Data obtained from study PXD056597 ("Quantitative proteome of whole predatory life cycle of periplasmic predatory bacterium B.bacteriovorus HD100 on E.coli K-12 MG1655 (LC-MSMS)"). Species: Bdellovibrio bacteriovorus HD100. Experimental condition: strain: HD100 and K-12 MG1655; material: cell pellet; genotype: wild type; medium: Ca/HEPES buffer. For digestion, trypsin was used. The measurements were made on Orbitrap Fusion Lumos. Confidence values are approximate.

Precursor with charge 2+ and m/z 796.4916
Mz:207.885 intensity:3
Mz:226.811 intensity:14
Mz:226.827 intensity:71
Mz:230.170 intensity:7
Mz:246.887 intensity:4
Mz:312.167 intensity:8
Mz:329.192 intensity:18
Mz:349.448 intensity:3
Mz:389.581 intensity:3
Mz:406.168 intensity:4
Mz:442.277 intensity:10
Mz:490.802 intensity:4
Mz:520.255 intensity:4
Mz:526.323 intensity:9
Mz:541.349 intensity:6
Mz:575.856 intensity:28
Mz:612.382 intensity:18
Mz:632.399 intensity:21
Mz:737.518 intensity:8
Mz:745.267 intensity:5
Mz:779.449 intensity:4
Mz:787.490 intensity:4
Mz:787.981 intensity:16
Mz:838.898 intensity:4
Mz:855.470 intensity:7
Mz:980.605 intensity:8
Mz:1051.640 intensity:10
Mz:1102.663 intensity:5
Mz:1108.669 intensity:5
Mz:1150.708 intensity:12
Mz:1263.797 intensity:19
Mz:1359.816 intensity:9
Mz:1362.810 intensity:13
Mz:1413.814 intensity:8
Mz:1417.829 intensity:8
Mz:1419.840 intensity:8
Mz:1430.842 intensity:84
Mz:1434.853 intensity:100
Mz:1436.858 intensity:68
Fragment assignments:
y3 +PGR: 329.192
y4 +L: 442.277
y5 +V: 541.349
y6 +A: 612.382
y8 +NE: 855.470
b1 +(tmtpro)-K(tmtpro): 737.518
b3 +NE: 980.605
b4 +A: 1051.640
b4^2: 526.323
b5 +V: 1150.708
b5^2: 575.856
b6 +L: 1263.797
b6^2: 632.399
y3-NH3: 312.167
p-H2O^2: 787.490
p-NH3^2: 787.981
Candidate sequences: {"(tmtpro)-K(tmtpro)NEAVLPGR": "99%"}
Chemical formula: C58[13C]14H124N16[15N]4O19 | Explained intensity: 32% | Backbone bonds with an ion: 5 of 8 | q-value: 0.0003 | Protein match: Phosphate-binding protein (pstS, Q6MMH3) | Residues: 232-240 | Species: Bdellovibrio bacteriovorus | Observed mass: 1590.969 Da | Order not fixed by the main ion series: N2-E3, P7-R9